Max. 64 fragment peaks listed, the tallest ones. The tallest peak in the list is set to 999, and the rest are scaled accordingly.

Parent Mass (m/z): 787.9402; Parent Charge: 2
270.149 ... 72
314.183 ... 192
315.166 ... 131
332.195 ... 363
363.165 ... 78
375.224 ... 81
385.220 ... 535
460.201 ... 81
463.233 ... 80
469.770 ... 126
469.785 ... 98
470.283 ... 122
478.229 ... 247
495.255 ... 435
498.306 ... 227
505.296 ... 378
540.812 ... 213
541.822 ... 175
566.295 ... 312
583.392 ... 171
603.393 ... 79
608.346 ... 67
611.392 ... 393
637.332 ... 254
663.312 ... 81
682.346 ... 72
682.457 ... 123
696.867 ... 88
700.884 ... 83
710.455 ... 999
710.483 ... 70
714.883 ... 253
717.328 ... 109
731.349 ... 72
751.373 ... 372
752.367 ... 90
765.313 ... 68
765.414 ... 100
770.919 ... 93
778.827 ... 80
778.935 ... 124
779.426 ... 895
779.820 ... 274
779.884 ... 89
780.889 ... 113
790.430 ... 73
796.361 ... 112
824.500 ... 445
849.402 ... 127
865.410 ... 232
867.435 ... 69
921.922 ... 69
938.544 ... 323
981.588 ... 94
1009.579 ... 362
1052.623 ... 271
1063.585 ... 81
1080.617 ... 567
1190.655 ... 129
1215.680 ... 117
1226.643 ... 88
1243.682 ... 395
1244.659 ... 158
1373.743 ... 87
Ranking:
1. RIDILVNNAAYQGK (99%)
PTMs: none; Neutral mass: 1573.866 Da
Labelled peaks:
270.149 ... 72 [n/a]
314.183 ... 192 [y3-H2O]
315.166 ... 131 [y3-NH3]
332.195 ... 363 [y3]
363.165 ... 78 [AYQ internal]
375.224 ... 81 [n/a]
385.220 ... 535 [b3]
460.201 ... 81 [n/a]
463.233 ... 80 [n/a]
469.770 ... 126 [b8^2]
469.785 ... 98 [n/a]
470.283 ... 122 [n/a]
478.229 ... 247 [y4-NH3]
495.255 ... 435 [y4]
498.306 ... 227 [b4]
505.296 ... 378 [b9^2]
540.812 ... 213 [b10^2]
541.822 ... 175 [n/a]
566.295 ... 312 [y5]
583.392 ... 171 [a5]
603.393 ... 79 [n/a]
608.346 ... 67 [n/a]
611.392 ... 393 [b5]
637.332 ... 254 [y6]
663.312 ... 81 [n/a]
682.346 ... 72 [n/a]
682.457 ... 123 [a6]
696.867 ... 88 [n/a]
700.884 ... 83 [y13-H2O^2]
710.455 ... 999 [b6]
710.483 ... 70 [n/a]
714.883 ... 253 [b13^2]
717.328 ... 109 [n/a]
731.349 ... 72 [n/a]
751.373 ... 372 [y7]
752.367 ... 90 [n/a]
765.313 ... 68 [n/a]
765.414 ... 100 [n/a]
770.919 ... 93 [n/a]
778.827 ... 80 [n/a]
778.935 ... 124 [parent-H2O^2]
779.426 ... 895 [parent-NH3^2]
779.820 ... 274 [n/a]
779.884 ... 89 [n/a]
780.889 ... 113 [n/a]
790.430 ... 73 [n/a]
796.361 ... 112 [n/a]
824.500 ... 445 [b7]
849.402 ... 127 [n/a]
865.410 ... 232 [y8]
867.435 ... 69 [n/a]
921.922 ... 69 [n/a]
938.544 ... 323 [b8]
981.588 ... 94 [a9]
1009.579 ... 362 [b9]
1052.623 ... 271 [a10]
1063.585 ... 81 [b10-NH3]
1080.617 ... 567 [b10]
1190.655 ... 129 [y11]
1215.680 ... 117 [a11]
1226.643 ... 88 [b11-NH3]
1243.682 ... 395 [b11]
1244.659 ... 158 [n/a]
1373.743 ... 87 [n/a]

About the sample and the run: The biological source of the sample is Adineta vaga. Experimental condition: material: whole animal soluble protein extract. Proteins were proteolysed with trypsin. The instrument in this experiment was timsTOF Pro.